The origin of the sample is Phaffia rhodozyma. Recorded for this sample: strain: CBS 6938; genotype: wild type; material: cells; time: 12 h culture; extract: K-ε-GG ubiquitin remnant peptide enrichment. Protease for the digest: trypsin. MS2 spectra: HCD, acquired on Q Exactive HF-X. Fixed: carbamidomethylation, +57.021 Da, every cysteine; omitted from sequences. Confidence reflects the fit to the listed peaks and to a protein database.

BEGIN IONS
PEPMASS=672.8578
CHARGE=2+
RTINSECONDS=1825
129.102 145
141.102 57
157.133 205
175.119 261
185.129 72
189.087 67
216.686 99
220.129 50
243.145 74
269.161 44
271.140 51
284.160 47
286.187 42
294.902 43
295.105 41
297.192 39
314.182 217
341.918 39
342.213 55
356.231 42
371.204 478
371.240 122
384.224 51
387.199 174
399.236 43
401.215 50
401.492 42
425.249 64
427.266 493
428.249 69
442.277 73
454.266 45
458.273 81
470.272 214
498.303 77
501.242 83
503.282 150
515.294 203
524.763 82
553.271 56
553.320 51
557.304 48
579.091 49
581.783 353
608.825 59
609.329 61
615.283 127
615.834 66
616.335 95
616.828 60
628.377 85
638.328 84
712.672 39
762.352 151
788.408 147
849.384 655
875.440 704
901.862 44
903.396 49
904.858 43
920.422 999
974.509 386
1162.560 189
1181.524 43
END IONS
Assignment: AGK(gg)VSCLGSPVR
Probability: 99%
Next best: none in contention
Chemical formula: C55H97N19O18S; Calculated monoisotopic mass: 1343.6980 Da; Matched intensity: 34%; Cleavages seen: 9 of 11; Protein: V-type proton ATPase catalytic subunit A (A0A0F7SJ71); Position in protein: 622-633; Precursor neutral mass: 1343.701 Da; Order taken from the database: A1-G2, P10-V11
Peak identities:
  175.119 y1
  284.160 int(SPV)
  371.204 b3
  371.240 y3
  399.236 int(GK(gg)V)
  442.277 a4
  458.273 y4
  470.272 b4
  515.294 y5
  557.304 b5
  608.825 y10++
  609.329 y10++ M+1
  628.377 y6
  788.408 y7
  875.440 y8
  974.509 y9